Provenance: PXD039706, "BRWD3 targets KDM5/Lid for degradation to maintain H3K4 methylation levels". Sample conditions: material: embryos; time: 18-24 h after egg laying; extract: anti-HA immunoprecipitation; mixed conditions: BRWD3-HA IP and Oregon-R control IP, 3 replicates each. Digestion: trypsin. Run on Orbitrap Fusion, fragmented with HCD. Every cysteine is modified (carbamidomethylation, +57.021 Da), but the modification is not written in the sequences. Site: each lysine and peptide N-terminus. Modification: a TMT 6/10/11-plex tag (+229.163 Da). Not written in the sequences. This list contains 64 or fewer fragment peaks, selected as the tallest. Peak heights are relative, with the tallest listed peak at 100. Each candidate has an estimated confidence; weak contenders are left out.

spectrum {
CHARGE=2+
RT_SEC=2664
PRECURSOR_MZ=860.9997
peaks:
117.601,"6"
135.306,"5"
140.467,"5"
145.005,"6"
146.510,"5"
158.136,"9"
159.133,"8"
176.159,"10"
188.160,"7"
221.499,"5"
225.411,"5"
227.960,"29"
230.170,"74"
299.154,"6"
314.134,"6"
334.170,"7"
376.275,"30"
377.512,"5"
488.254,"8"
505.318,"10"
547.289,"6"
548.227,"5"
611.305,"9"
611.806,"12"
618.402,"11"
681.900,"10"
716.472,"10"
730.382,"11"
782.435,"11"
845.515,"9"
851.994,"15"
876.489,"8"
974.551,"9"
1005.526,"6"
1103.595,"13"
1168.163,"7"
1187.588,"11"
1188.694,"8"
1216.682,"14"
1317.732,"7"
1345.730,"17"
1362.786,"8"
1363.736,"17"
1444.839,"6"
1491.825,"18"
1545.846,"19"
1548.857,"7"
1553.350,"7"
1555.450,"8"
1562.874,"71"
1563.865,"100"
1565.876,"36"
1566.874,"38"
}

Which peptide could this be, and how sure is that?
EKEEELEK
Confidence: high, 99%

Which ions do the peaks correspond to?
230.17	cleaved tag
376.28	y1+
505.32	y2+
618.40	y3+
681.90	y7++
716.47	b2+
845.52	b3+
851.99	parent-H2O++
876.49	y5+
974.55	b4+
1005.53	y6+
1103.60	b5+
1188.69	a6+
1216.68	b6+
1317.73	a7+
1345.73	b7+
1362.79	y7+

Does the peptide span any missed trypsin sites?
Cleavage was missed after K2, for a total of 1.

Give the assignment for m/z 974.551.
m/z 974.551 is identified as b4+, representing the first 4 residues (EKEE), charge 1+.